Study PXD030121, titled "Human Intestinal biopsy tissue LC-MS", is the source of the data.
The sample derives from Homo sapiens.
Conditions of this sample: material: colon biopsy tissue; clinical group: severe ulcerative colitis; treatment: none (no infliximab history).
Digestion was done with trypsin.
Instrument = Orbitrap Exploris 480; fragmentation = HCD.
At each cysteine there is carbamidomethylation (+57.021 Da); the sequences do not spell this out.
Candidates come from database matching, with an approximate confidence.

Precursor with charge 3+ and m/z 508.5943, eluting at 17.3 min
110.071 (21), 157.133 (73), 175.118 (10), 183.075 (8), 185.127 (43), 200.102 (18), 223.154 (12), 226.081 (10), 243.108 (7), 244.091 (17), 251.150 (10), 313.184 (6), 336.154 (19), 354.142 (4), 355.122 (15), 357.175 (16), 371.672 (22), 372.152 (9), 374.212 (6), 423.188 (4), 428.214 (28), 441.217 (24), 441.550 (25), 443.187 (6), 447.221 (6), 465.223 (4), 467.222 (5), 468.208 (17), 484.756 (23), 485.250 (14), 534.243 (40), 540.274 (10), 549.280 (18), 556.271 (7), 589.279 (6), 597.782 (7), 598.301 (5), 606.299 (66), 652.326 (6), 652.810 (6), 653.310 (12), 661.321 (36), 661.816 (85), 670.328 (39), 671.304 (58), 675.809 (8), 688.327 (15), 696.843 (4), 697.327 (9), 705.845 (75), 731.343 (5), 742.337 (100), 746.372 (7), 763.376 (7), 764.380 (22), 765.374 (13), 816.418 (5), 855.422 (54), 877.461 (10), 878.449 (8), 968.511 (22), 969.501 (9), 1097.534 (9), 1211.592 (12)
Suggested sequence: LAQNELIAHCQAR (confident, 99%)
PTMs: only the fixed ones | Formula: C63H106N22O20S | Theoretical neutral mass: 1522.7674 Da | Backbone bonds with an ion: 11 of 12 | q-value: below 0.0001 | Protein match: Aldo-keto reductase family 1 member A1 (AKR1A1, P14550) | Position in protein: 191-203 | Specificity: one end was not made by the enzyme | Order not shown by the fragments: Q11-A12
Ions assigned: 175.118 (y1 +R); 374.212 (y3 +QA); 534.243 (y4 +C); 671.304 (y5 +H); 336.154 (y5(2+)); 742.337 (y6 +A); 371.672 (y6(2+)); 855.422 (y7 +I); 428.214 (y7(2+)); 968.511 (y8 +L); 484.756 (y8(2+)); 549.280 (y9(2+) +E); 1211.592 (y10 +N); 606.299 (y10(2+)); 670.328 (y11(2+) +Q); 447.221 (y11(3+)); 705.845 (y12(2+) +A); 185.127 (b2 +LA); 313.184 (b3 +Q); 556.271 (b5 +NE); 540.274 (y9-H2O(2+)); 597.782 (y10-NH3(2+)); 661.321 (y11-H2O(2+)); 661.816 (y11-NH3(2+)); 696.843 (y12-H2O(2+)); 697.327 (y12-NH3(2+)); 652.326 (b6-NH3); 157.133 (a2); 200.102 (internal-AQ); 226.081 (internal-NE-H2O); 243.108 (internal-QN); 244.091 (internal-NE); 354.142 (internal-QNE-H2O); 357.175 (internal-NEL); 372.152 (internal-QNE); 443.187 (internal-AQNE); 110.071 (imm(H))